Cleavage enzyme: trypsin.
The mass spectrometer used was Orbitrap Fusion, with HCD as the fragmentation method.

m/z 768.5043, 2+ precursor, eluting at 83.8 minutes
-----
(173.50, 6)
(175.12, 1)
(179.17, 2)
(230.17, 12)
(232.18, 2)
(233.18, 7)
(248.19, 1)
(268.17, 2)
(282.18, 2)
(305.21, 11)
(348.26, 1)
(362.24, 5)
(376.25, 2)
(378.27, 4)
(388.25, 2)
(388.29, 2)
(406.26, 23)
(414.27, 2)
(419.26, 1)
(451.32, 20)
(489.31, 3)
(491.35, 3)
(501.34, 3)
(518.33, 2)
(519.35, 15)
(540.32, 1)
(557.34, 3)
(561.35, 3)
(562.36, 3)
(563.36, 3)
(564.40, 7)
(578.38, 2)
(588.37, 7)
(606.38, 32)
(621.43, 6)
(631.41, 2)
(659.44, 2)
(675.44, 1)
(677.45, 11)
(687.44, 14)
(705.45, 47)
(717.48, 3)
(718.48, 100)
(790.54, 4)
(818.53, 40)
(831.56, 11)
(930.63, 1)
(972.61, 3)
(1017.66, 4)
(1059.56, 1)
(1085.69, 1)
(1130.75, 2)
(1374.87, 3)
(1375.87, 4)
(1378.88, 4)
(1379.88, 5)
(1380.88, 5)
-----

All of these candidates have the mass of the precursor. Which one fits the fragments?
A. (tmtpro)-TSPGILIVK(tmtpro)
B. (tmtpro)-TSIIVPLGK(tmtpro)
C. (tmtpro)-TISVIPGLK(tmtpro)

Answer: C, (tmtpro)-TISVIPGLK(tmtpro).

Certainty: 0.99
What each peak is: 268.17 [int. IPG] | 305.21 [cleaved tag] | 378.27 [a1] | 406.26 [b1] | 451.32 [y1] | 491.35 [a2] | 501.34 [b2-H2O] | 519.35 [b2] | 564.40 [y2] | 578.38 [a3] | 588.37 [b3-H2O] | 606.38 [b3] | 621.43 [y3] | 677.45 [a4] | 687.44 [b4-H2O] | 705.45 [b4] | 718.48 [y4] | 790.54 [a5] | 818.53 [b5] | 831.56 [y5] | 930.63 [y6] | 972.61 [b7] | 1017.66 [y7] | 1085.69 [b8] | 1130.75 [y8]